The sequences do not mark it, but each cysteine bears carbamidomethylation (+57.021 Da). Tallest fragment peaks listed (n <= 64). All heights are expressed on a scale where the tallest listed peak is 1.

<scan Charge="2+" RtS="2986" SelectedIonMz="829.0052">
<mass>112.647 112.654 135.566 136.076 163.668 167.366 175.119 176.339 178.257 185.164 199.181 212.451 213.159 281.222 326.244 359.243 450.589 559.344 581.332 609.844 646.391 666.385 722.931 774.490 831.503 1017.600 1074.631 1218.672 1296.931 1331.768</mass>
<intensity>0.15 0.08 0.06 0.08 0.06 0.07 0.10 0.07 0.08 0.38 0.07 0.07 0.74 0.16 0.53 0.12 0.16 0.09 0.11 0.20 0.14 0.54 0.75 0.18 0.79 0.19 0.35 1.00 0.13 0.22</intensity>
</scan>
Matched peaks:
175.119  y1
359.243  y3
646.391  y6
774.490  y7
831.503  y8
1017.600  y10
1074.631  y11
581.332  y12²⁺
1218.672  y13
609.844  y13²⁺
1331.768  y14
666.385  y14²⁺
722.931  y15²⁺
213.159  b2
326.244  b3
185.164  a2
Hits:
#1 LVLLGSGSVGKSSLALR (99%)
Formula: C73H133N21O22; Calculated monoisotopic mass: 1655.9934 Da; Explained intensity: 83%; Backbone bonds with an ion: 11 of 16; Source protein: Ras-related protein Rab-17 (RAB17, Q9H0T7); Residues: 22-38; Organism: Homo sapiens; Measured neutral mass: 1655.996 Da

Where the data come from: Species sampled: Homo sapiens. The peptides result from digestion with trypsin. The method of fragmentation was HCD.